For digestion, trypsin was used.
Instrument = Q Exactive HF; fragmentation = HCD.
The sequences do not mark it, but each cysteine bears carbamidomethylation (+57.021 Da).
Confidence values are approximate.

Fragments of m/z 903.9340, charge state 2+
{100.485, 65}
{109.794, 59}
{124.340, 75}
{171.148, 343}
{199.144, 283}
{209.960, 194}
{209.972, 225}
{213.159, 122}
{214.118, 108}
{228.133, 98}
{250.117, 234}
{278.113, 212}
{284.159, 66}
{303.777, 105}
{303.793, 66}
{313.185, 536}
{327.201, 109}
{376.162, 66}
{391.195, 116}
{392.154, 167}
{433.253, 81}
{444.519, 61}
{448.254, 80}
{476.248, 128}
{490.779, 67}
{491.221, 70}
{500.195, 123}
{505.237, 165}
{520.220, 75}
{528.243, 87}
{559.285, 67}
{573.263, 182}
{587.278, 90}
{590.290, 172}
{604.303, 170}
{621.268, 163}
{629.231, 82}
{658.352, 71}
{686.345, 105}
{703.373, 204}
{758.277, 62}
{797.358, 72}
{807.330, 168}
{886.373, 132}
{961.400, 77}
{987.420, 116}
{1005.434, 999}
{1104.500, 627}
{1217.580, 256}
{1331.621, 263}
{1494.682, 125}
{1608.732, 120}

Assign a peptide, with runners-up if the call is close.
VVNYNLVTPGETDEEK (99%)

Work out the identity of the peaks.
171.148: a2; 199.144: b2; 213.159: int(LV); 214.118: int(VN); 228.133: int(NL); 250.117: int(NY-CO); 278.113: int(NY); 313.185: b3; 327.201: int(NLV); 391.195: int(YNL); 392.154: int(NYN); 448.254: a4; 476.248: b4; 491.221: int(VNYN); 500.195: int(PGETD); 505.237: int(NYNL); 520.220: y4; 573.263: b5-NH3; 590.290: b5; 621.268: y5; 686.345: b6-NH3; 703.373: b6; 807.330: y7; 886.373: y8-H2O; 987.420: y9-H2O; 1005.434: y9; 1104.500: y10; 1217.580: y11; 1331.621: y12; 1494.682: y13; 1608.732: y14